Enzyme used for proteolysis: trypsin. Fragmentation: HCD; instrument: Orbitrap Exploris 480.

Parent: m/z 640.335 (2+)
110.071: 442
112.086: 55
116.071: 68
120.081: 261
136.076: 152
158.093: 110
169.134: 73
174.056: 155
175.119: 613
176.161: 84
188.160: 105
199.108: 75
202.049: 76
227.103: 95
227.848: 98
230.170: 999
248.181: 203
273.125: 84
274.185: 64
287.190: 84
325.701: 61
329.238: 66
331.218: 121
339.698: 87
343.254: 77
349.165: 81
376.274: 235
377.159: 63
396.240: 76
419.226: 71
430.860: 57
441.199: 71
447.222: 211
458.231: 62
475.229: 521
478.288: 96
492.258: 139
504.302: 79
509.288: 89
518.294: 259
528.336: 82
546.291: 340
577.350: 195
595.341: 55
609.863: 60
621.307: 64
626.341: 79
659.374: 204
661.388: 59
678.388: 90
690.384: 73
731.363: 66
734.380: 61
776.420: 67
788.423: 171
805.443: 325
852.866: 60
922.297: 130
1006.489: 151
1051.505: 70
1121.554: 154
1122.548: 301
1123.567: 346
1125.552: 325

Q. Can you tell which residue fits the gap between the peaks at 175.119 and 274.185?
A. Gap: 99.066 | Match: valine (V) | Residue mass: 99.068

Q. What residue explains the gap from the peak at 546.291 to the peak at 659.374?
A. Spacing 113.083 -> leucine or isoleucine (L/I), residue mass 113.084.

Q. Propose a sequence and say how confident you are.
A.
* [TMT6plex]-GC[Carbamidomethyl]VLEW[Dioxidation]VR (90%)

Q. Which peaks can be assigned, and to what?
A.
  175.119 y1 +R
  274.185 y2 +V
  492.258 y3 +W[Dioxidation]
  621.307 y4 +E
  734.380 y5 +L
  287.190 b1 +[TMT6plex]-G
  447.222 b2 +C[Carbamidomethyl]
  546.291 b3 +V
  659.374 b4 +L
  788.423 b5 +E
  1006.489 b6 +W[Dioxidation]
  158.093 y1-NH3
  475.229 y3-NH3
  419.226 a2
  518.294 a3
  112.086 imm(R-NH3)
  230.170 cleaved tag

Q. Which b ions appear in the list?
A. b1, b2, b3, b4, b5 and b6.